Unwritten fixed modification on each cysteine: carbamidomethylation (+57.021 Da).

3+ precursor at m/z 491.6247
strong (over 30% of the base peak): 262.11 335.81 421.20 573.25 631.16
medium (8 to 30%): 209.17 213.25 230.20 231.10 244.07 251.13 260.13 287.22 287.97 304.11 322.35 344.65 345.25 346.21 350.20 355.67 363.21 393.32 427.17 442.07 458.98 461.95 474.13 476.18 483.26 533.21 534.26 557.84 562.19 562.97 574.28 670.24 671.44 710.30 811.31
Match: VIHALTKHPLTDK (99%)
PTMs: none
Chemical formula: C67H113N19O18
Mass error: +0.8 ppm
Share of listed intensity explained: 50%
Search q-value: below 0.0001
Protein match: Transaldolase (tal, P19669)
Protein positions: 189-201
Fragment ions:
| m/z | ion |
|---|---|
| 421.20 | b4 |
| 573.25 | y5 |
| 631.16 | y11++ |
| 262.11 | y2 |
| 350.20 | b3 |
| 363.21 | y3 |
| 287.22 | y5++ |
| 574.28 | y5 isotope |
| 355.67 | y6++ |
| 244.07 | y2-H2O |
| 213.25 | b2 |
| 476.18 | y4 |
| 710.30 | y6 |

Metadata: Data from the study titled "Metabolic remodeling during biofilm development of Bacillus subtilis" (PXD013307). Species sampled: Bacillus subtilis subsp. subtilis NCIB 3610 = ATCC 6051 = DSM 10. Experimental condition: strain: NCIB 3610; material: pellicle biofilm cells; time: 28 h. Cleavage enzyme: trypsin. Dissociation method: HCD. Fragment m/z values are accurate only to about 0.5.